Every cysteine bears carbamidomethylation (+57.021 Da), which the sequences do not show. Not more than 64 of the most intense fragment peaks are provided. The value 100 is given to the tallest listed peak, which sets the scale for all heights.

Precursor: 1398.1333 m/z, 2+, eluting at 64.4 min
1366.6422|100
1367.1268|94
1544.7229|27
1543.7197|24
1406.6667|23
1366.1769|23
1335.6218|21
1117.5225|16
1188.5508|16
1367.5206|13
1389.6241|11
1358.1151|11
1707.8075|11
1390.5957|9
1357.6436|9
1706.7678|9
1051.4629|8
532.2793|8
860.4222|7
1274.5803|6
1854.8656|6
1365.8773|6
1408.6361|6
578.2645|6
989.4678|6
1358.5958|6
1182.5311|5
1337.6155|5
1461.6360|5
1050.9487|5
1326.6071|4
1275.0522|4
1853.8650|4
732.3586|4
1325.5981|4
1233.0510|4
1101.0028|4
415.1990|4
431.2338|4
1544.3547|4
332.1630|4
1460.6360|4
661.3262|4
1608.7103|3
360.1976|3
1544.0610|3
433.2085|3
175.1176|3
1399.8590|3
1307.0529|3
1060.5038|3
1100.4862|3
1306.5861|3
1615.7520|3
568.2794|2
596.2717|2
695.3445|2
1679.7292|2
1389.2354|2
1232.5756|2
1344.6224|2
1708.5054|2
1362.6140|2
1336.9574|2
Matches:
1) AIM[+15.9949]TYVSCFYHAFAGAEQAETAANR - 0.99
Modified residues: oxidation on M3; Calculated mass: 2794.2479 Da; Error: +1.5 ppm
Ions assigned: 175.1176 y1, 332.1630 b3, 360.1976 y3, 415.1990 b4-H2O, 431.2338 y4, 433.2085 b4, 532.2793 y5, 568.2794 a5, 578.2645 b5-H2O, 596.2717 b5, 661.3262 y6, 695.3445 b6, 732.3586 y7, 860.4222 y8, 989.4678 y9, 1050.9487 y19++, 1060.5038 y10, 1100.4862 y20++, 1117.5225 y11, 1188.5508 y12, 1232.5756 y22++, 1325.5981 b11-CH4SO, 1326.6071 b11-CH4SO M+1, 1335.6218 y13, 1362.6140 y24++, 1389.6241 b11, 1406.6667 y14, 1460.6360 b12, 1461.6360 b12 M+1, 1543.7197 y15, 1544.7229 y15 M+1, 1706.7678 y16, 1853.8650 y17, 1854.8656 y17 M+1

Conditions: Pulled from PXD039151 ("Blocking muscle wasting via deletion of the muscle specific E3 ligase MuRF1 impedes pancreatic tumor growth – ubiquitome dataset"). Species sampled: Mus musculus. The sample: material: tibialis anterior muscle (pooled); extract: diGly (K-ε-GG) ubiquitin remnant peptide enrichment. The proteins had been digested by trypsin. Note that the data were acquired on Orbitrap Fusion Lumos with HCD fragmentation.